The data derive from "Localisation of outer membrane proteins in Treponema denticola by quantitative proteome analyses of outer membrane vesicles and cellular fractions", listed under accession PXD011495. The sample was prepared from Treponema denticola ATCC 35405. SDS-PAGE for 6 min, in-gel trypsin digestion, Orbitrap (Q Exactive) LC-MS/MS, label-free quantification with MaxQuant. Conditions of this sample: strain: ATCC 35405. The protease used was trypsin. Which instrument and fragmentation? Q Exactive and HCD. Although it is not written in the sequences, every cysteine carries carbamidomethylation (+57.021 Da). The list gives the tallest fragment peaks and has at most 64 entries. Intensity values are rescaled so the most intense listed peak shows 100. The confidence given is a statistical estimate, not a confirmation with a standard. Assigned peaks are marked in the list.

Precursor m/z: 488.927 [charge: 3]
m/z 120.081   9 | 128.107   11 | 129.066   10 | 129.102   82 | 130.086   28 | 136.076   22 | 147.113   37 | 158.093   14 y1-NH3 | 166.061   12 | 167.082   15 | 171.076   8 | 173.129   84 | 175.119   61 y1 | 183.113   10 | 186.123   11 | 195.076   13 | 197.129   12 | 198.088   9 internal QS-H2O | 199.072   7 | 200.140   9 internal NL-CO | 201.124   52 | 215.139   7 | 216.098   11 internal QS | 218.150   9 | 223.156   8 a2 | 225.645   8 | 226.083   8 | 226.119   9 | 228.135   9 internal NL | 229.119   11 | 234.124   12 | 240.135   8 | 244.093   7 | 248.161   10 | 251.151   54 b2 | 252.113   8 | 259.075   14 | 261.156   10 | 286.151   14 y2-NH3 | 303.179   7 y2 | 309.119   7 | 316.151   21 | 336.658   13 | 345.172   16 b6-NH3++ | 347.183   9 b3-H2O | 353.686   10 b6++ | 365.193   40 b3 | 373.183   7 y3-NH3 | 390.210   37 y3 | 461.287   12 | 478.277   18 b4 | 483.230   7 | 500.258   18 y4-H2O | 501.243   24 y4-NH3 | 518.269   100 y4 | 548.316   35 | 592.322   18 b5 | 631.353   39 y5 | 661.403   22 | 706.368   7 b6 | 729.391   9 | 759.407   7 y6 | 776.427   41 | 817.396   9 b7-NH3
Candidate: LHNLNNQIQSQR [very high]
Calculated monoisotopic mass: 1463.7593 Da | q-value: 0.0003 | From protein: Flagellar hook-associated protein 3 (TDE_2353, Q73K69) | Residues whose order the peaks leave open: L1-H2